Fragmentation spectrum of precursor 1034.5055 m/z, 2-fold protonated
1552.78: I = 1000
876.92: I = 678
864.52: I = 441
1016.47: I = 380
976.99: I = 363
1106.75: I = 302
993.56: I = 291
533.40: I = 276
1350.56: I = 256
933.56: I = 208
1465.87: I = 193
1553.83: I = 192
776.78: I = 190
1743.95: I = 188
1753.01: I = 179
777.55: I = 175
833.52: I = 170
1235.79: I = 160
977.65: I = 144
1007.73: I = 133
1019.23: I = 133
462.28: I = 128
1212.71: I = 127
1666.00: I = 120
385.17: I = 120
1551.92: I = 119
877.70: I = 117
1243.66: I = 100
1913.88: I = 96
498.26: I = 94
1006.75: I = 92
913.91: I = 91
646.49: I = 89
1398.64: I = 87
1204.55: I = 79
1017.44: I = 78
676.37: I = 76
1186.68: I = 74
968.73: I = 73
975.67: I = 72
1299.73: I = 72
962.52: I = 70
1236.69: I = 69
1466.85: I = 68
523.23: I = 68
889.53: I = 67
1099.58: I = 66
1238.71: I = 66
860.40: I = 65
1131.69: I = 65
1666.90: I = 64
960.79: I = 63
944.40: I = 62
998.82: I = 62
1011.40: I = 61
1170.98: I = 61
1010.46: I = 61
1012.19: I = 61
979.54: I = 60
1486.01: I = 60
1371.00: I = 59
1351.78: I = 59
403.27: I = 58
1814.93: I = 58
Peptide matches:
* DSISISDDELESMIAHAVK[+8.0142] | very high
Elemental formula: C80[13C]6H142N20[15N]2O34S | Calculated mass: 2066.9921 Da | Precursor error: +2.1 ppm | Bond coverage: 17 of 18 | Source protein: Uncharacterized protein (NWMN_1941, A0A0H3K9I0) | Position in protein: 28-46 | Protein's organism: Staphylococcus aureus | Measured neutral mass: 2066.996 Da
Explained peaks: 385.17 -> b4-18, 403.27 -> b4, 462.28 -> y4, 498.26 -> b5-18, 533.40 -> y5, 646.49 -> y6, 833.52 -> b8, 864.52 -> y8, 876.92 -> y16^2, 933.56 -> y17^2, 944.40 -> b9-18, 962.52 -> b9, 975.67 -> y9-18, 976.99 -> y18^2, 993.56 -> y9, 1106.75 -> y10, 1186.68 -> b11-18, 1204.55 -> b11, 1235.79 -> y11, 1236.69 -> y11 M+1, 1350.56 -> y12, 1465.87 -> y13, 1466.85 -> y13 M+1, 1552.78 -> y14, 1553.83 -> y14 M+1, 1666.00 -> y15, 1666.90 -> y15 M+1, 1743.95 -> b16, 1753.01 -> y16, 1814.93 -> b17, 1913.88 -> b18

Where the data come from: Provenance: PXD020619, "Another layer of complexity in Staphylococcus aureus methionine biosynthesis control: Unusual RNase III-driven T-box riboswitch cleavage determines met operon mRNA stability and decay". Taxon: Staphylococcus aureus subsp. aureus str. Newman. Cleaved with trypsin. The fragments were produced by CID. Fragment m/z values are accurate only to about 0.5.